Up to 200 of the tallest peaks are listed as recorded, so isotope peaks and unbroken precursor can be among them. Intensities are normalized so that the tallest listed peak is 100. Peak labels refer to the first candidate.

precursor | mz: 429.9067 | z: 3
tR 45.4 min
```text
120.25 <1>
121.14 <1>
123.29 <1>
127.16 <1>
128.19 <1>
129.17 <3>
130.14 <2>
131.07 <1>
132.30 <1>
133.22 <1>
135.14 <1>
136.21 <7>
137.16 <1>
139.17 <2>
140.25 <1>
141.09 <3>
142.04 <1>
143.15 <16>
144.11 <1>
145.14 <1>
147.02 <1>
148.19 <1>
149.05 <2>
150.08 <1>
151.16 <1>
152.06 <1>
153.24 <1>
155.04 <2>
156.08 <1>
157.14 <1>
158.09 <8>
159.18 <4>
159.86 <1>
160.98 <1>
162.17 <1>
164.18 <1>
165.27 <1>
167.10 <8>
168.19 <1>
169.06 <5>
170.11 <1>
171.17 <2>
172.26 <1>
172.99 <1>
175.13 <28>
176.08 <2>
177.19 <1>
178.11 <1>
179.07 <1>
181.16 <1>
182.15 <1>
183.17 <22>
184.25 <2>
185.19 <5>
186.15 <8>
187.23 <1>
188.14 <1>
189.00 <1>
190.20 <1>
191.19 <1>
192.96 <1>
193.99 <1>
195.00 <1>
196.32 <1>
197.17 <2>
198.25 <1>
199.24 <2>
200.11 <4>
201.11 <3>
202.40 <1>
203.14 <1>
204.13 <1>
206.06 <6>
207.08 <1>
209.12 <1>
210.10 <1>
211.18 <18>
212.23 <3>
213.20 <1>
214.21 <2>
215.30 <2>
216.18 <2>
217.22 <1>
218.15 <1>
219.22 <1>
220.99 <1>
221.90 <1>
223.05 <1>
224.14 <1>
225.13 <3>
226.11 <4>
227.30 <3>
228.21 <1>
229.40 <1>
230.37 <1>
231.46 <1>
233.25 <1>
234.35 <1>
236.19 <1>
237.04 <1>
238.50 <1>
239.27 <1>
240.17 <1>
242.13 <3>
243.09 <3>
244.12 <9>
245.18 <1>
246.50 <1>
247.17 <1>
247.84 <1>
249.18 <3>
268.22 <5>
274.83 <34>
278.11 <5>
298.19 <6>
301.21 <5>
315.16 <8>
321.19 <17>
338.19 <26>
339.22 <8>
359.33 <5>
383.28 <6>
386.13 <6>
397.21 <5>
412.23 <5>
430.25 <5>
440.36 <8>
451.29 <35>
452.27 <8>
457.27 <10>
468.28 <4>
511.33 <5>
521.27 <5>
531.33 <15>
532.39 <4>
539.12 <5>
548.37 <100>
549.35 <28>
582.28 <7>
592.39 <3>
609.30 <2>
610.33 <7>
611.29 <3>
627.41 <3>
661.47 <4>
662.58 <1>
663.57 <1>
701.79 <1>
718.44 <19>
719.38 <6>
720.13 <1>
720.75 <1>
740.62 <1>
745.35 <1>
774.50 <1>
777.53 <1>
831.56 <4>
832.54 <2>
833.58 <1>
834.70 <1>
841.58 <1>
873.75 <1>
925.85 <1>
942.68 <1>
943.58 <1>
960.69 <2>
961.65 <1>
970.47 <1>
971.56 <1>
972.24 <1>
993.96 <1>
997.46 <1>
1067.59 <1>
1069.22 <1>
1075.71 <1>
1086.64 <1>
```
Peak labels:
* 175.13 = y1+ +R
* 338.19 = y2+ +Y
* 451.29 = y3+ +L
* 548.37 = y4+ +P
* 274.83 = y4++
* 661.47 = y5+ +L
* 718.44 = y6+ +G
* 831.56 = y7+ +L
* 960.69 = y8+ +E
* 143.15 = b2+ +AA
* 214.21 = b3+ +A
* 457.27 = b5+ +NE
* 627.41 = b7+ +LG
* 158.09 = y1-NH3+
* 321.19 = y2-NH3+
* 531.33 = y4-NH3+
* 610.33 = b7-NH3+
* 186.15 = a3+
* 136.21 = immonium Y
* 452.27 = y3+ iso1
* 532.39 = y4-NH3+ iso1
* 549.35 = y4+ iso1
* 611.29 = b7-NH3+ iso1
* 662.58 = y5+ iso1
* 719.38 = y6+ iso1
* 832.54 = y7+ iso1
* 961.65 = y8+ iso1
Sequence: AAANELGLPLYR (confidence 99%)
PTMs: none; Elemental formula: C58H94N16O17; Share of listed intensity explained: 58%; Backbone bonds with an ion: 10 of 11; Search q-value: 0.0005; Observed mass: 1286.698 Da; Residues whose order the peaks leave open: none

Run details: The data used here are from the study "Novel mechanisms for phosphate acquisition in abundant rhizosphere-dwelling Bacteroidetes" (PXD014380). Material from Flavobacterium sp. 316 was analysed. The sample: strain: DSM2064 (UW101); treatment: phosphate replete; dose: 1.4 mM KH2PO4; medium: Minimal A medium with glucose. Proteins were cut into peptides with trypsin. Spectra from Orbitrap Fusion ETD. Expect fragment mass errors of up to 0.5 m/z.